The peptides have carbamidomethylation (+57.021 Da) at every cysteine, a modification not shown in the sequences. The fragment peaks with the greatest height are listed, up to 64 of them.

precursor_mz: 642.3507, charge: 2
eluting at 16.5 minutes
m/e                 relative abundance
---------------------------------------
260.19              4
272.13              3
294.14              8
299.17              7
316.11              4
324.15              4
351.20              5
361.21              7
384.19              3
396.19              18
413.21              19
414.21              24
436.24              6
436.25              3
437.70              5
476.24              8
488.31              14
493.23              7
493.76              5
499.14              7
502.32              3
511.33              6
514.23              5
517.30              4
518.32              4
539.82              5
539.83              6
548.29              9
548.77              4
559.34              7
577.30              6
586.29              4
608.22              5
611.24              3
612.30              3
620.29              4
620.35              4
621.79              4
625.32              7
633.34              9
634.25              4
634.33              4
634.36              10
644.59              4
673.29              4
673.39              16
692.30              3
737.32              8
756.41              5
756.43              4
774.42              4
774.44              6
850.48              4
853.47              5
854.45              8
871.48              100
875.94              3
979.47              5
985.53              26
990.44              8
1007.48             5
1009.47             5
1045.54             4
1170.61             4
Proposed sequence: LGQNPTNAEVLK - 99%
Formula: C55H94N16O19
Precursor mass error: -1.0 ppm
Explained intensity: 54%
Bonds covered: 8 of 11
Peptide ends: one end was not made by the enzyme
Annotation: 871.48 y8; 985.53 y9; 413.21 b4; 396.19 b4-NH3; 673.39 y6; 488.31 y4; 548.29 y10-H2O++; 633.34 prec-H2O++; 854.45 y8-NH3; 559.34 y5; 299.17 b3; 577.30 y11-NH3++; 774.44 y7; 853.47 y8-H2O; 1007.48 b10-NH3; 1170.61 y11; 260.19 y2; 756.43 y7-H2O; 548.77 y10-NH3++; 436.25 y8++; 384.19 int PTNA

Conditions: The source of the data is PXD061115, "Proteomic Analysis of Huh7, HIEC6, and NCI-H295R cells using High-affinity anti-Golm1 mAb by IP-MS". The sample under study is from Homo sapiens. Sample conditions: strain: NCI-H295R; treatment: control IgG pull-down; extract: immunoprecipitation. Digestion protease: trypsin. Recorded on Bruker Daltonics timsTOF series.